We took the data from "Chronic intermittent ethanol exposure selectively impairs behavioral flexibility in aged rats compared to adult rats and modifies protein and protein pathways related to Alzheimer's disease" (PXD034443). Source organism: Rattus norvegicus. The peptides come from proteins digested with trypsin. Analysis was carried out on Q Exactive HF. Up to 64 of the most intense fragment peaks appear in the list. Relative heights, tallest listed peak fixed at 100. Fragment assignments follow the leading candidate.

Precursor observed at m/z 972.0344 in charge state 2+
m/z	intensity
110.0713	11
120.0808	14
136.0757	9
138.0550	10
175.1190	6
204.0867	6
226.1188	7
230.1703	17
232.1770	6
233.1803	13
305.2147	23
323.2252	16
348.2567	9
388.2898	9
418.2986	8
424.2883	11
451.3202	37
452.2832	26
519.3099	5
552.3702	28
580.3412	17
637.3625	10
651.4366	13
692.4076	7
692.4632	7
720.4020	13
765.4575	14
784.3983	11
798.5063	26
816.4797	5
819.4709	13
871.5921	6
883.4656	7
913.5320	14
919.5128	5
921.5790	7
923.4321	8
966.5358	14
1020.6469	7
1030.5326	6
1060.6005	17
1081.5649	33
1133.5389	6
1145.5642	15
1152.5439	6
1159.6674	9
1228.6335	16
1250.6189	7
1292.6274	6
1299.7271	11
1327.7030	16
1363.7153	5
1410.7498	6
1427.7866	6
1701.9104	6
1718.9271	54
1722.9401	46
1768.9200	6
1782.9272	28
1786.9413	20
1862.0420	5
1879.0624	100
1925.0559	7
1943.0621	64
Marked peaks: imm. F 120.0808, tag ion 305.2147, a1 424.2883, y1 451.3202, b1 452.2832, y2 552.3702, b2 580.3412, b3 637.3625, y3 651.4366, b4-CH4SO 720.4020, b4 784.3983, y4 798.5063, b5-CH4SO 819.4709, b5 883.4656, y5 913.5320, b6-CH4SO 966.5358, b6 1030.5326, y6 1060.6005, b7-CH4SO 1081.5649, b7 1145.5642, y7 1159.6674, b8-CH4SO 1228.6335, b8 1292.6274, y9-CH4SO 1299.7271, b9-CH4SO 1327.7030, y9 1363.7153, y10-CH4SO 1427.7866, precursor 1943.0621
Proposed peptide: (tmtpro)-FQGM(ox)VFDFVTK(tmtpro)
Probability correct: 99%
Modifications: a TMTpro tag on the N-terminus, oxidation on M4 and a TMTpro tag on K11; Precursor mass error: +1.2 ppm; Intensity explained: 49%; Backbone bonds with an ion: 10 of 10; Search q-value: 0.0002; Species: Rattus norvegicus; Precursor neutral mass: 1942.054 Da; Order not shown by the fragments: none